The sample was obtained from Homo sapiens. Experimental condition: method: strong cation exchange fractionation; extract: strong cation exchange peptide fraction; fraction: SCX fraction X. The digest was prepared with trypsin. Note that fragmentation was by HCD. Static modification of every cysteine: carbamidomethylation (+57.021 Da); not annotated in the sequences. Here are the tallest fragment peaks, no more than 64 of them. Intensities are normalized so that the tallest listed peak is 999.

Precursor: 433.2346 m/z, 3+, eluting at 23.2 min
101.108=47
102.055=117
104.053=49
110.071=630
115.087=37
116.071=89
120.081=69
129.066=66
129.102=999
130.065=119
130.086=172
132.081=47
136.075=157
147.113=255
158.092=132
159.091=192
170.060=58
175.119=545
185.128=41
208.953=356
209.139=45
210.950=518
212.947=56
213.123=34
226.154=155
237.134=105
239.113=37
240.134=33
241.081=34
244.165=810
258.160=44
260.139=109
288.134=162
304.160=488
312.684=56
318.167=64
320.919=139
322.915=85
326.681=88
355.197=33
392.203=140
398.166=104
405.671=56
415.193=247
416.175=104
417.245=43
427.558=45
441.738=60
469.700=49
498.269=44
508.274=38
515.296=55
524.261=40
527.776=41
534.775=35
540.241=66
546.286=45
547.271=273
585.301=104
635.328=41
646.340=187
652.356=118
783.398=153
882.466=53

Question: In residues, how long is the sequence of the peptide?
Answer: Number of residues: 11.

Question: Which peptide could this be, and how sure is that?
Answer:
  KTWVHVSSEPK, near certain, 99%

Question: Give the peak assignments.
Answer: a1 101.11 | immonium E 102.06 | immonium H 110.07 | y1-H2O 129.10 | y1-NH3 130.09 | y1 147.11 | immonium W 159.09 | b2-NH3 213.12 | y2-H2O 226.15 | y2 244.17 | b5-NH3^2 318.17 | b5^2 326.68 | y3-H2O 355.20 | y7^2 392.20 | parent-NH3^3 427.56 | y8^2 441.74 | b4-NH3 498.27 | b4 515.30 | internal-TWVH 524.26 | y9^2 534.78 | y5 547.27 | y10^2 585.30 | b5-NH3 635.33 | y6 646.34 | b5 652.36 | y7 783.40 | y8 882.47

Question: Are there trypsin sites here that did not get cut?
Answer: 1 missed: after K1.

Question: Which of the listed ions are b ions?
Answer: b4 and b5.

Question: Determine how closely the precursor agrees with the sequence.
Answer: Expected m/z 433.2348; deviation -0.5 ppm.

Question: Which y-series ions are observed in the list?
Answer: y1, y2, y5, y6, y7, y8, y9 and y10.